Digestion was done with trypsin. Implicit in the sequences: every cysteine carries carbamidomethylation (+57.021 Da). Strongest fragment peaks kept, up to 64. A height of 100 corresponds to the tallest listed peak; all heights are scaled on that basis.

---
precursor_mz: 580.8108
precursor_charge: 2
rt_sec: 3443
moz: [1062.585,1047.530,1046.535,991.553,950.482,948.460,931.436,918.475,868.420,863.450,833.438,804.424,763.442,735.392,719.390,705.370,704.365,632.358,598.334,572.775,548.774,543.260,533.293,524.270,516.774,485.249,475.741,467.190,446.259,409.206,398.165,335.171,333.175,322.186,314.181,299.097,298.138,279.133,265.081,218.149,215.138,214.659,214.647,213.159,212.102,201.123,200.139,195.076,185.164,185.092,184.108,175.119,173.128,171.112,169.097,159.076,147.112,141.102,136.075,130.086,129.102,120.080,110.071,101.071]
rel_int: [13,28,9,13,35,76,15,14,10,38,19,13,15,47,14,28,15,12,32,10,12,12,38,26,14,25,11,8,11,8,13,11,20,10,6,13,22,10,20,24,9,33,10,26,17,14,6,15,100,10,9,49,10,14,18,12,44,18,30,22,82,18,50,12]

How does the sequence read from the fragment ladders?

A precursor at m/z 580.8108 with charge 2+ means a neutral mass of 1159.607 Da.

y series | from C-terminus | start H2O + H+ (19.018):
y1 147.112: +128.094 = K
y2 218.149: +71.037 = A
y3 333.175: +115.026 = D
y4 446.259: +113.084 = L/I
y5 533.293: +87.034 = S
y6 632.358: +99.065 = V
y7 719.390: +87.032 = S
y8 833.438: +114.048 = N
y9 948.460: +115.022 = D
y10 1047.530: +99.070 = V
Difference between MH+ and the last y ion: 113.08 = L/I

The spectrum matches IVDNSVSLDAK, whose calculated mass is 1159.608 Da. Telling L from I takes more than these masses.

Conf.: 0.99
Annotated peaks: {"y1": 147.112, "y2": 218.149, "y3": 333.175, "y4": 446.259, "y5": 533.293, "y6": 632.358, "y7": 719.390, "y8": 833.438, "y9": 948.460, "y10": 1047.530, "y10(2+)": 524.270, "b2": 213.159, "y1-H2O": 129.102, "y1-NH3": 130.086, "y2-H2O": 200.139, "y2-NH3": 201.123, "y9-NH3": 931.436, "a2": 185.164}